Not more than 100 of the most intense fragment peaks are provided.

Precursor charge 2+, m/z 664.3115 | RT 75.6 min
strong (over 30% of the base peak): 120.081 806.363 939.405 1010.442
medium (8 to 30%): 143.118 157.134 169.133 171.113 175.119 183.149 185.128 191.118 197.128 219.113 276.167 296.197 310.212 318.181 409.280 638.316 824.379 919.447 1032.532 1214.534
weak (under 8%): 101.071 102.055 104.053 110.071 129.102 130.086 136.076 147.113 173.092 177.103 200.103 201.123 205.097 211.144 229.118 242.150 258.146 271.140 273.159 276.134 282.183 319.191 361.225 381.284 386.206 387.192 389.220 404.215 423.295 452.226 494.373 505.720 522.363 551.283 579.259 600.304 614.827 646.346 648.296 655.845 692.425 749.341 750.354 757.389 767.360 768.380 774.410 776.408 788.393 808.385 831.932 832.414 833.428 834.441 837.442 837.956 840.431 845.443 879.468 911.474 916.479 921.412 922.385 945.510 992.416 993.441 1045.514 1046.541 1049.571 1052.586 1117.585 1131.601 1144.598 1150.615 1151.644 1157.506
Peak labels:
mz,ion
101.071,Q immonium
102.055,E immonium
120.081,F immonium
129.102,y1-18
130.086,y1-17
143.118,a2
147.113,y1
171.113,b2
177.103,int(GF-28)
191.118,int(FA-28)
205.097,int(GF)
219.113,int(FA)
258.146,y2-18
276.134,int(FQ)
318.181,b3
361.225,a4
386.206,y3-18
387.192,y3-17
389.220,b4
404.215,y3
505.720,y9(2+)
551.283,y4
579.259,y10(2+)
638.316,y5
749.341,y6-18
767.360,y6
806.363,y7-18
824.379,y7
922.385,y8-17
939.405,y8
1010.442,y9
1157.506,y10
1214.534,y11
Putative peptide: IGFAN[Deamidated]GESFQEK
How sure: very strong, 99%
Not ruled out: none
Monoisotopic mass: 1326.6092 Da; Precursor mass error: -0.6 ppm; Measured neutral mass: 1326.608 Da; Order taken from the database: Q10-E11

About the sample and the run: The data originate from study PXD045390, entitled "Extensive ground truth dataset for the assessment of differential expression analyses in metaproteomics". Digestion of the proteins employed trypsin. Instrument: Orbitrap Exploris 480; fragmentation: HCD.